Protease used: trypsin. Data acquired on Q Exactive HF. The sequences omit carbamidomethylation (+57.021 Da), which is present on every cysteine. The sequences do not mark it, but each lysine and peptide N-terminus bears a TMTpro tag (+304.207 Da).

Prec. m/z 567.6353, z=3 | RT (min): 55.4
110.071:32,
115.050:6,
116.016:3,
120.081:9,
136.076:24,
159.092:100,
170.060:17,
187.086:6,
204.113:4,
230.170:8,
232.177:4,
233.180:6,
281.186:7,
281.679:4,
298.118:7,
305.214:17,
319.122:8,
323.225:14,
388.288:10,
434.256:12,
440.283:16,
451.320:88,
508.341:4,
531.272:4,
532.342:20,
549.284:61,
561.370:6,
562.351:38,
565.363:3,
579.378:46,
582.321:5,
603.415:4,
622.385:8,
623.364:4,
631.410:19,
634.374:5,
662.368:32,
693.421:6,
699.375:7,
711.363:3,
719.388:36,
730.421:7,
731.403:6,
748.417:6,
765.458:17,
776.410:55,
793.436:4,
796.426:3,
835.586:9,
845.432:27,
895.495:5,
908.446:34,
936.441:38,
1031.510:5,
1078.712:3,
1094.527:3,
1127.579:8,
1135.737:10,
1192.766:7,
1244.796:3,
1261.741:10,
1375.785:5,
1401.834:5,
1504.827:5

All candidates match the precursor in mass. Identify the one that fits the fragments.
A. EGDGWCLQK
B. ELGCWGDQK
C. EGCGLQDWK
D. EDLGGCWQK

Option: D; peptide: EDLGGCWQK. Matched b and y ions stand at 3 for A, 3 for B, 2 for C and 9 for D.

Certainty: almost certain
Fragment ions:
451.320 → y1+
579.378 → y2+
765.458 → y3+
434.256 → b1+
549.284 → b2+
662.368 → b3+
719.388 → b4+
776.410 → b5+
936.441 → b6+
561.370 → y2-H2O+
562.351 → y2-NH3+
281.679 → y2-NH3++
531.272 → b2-H2O+
634.374 → a3+
748.417 → a5+
908.446 → a6+
115.050 → internal-GG
159.092 → Imm-W
305.214 → whole tag